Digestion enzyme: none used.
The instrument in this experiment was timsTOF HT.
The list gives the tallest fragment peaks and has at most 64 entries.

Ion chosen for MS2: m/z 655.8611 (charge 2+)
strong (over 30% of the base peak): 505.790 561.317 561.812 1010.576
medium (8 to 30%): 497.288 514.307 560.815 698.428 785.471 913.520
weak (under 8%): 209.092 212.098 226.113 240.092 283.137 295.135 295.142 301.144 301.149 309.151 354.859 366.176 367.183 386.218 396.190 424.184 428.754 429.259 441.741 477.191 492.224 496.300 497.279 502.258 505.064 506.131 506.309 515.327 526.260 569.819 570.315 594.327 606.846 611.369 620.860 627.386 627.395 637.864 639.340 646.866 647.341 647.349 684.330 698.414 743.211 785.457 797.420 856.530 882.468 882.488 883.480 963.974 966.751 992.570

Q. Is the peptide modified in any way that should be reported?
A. Negative.

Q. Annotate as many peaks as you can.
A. b3-H2O at 283.137 | b3 at 301.149 | y9++ at 428.754 | y5-NH3 at 497.279 | y11++ at 505.790 | y5 at 514.307 | b6 at 526.260 | y12-H2O++ at 560.815 | y12++ at 569.819 | y6 at 627.395 | p-H2O++ at 646.866 | p-NH3++ at 647.349 | b8 at 684.330 | y7 at 698.428 | y8 at 785.457 | b9 at 797.420 | y10 at 913.520 | y11-H2O at 992.570 | y11 at 1010.576

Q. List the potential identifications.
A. ATQPGASALPRGGK
Estimated confidence: firm, 99%